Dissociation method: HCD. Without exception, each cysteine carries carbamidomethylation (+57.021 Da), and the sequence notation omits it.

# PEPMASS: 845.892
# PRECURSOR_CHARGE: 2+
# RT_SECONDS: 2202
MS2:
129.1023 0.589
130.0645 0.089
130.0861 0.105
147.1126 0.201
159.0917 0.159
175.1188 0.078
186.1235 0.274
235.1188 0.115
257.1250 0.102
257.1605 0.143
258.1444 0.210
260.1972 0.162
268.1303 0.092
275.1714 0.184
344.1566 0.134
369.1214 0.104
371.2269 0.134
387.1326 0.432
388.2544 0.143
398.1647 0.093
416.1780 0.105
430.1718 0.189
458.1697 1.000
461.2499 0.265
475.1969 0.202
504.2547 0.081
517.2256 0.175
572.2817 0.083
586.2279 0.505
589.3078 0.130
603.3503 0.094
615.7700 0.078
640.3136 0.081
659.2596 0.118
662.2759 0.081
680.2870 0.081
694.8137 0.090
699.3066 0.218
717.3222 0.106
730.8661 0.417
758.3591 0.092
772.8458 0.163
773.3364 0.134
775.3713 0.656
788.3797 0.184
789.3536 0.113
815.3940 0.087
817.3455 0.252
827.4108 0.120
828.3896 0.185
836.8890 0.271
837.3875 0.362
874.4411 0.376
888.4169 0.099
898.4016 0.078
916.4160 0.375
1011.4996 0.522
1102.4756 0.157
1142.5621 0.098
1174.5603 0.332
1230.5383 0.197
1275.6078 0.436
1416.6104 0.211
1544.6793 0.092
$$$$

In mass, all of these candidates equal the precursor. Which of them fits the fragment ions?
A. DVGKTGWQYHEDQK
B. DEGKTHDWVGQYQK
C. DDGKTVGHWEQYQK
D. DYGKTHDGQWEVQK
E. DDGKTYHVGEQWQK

E, that is, DDGKTYHVGEQWQK. How many b and y ions does each candidate match? 6 for A, 6 for B, 11 for C, 8 for D and 22 for E.

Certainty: near certain, 99%
Fragment annotation: y1+ at 147.11, y2+ at 275.17, y3+ at 461.25, y4+ at 589.31, y6+ at 775.37, y7+ at 874.44, y8+ at 1011.50, y9+ at 1174.56, y10+ at 1275.61, y12++ at 730.87, y13++ at 788.38, b4+ at 416.18, b5+ at 517.23, b6+ at 680.29, b7+ at 817.35, b8+ at 916.42, b10+ at 1102.48, b11+ at 1230.54, b11++ at 615.77, b12+ at 1416.61, b13+ at 1544.68, b13++ at 772.85, y1-H2O+ at 129.10, y1-NH3+ at 130.09, y2-H2O+ at 257.16, y2-NH3+ at 258.14, y4-NH3+ at 572.28, b4-H2O+ at 398.16, b6-H2O+ at 662.28, b8-H2O+ at 898.40, a7+ at 789.35, a8+ at 888.42, prec-H2O++ at 836.89, prec-NH3++ at 837.39, int. GK at 186.12, W immonium at 159.09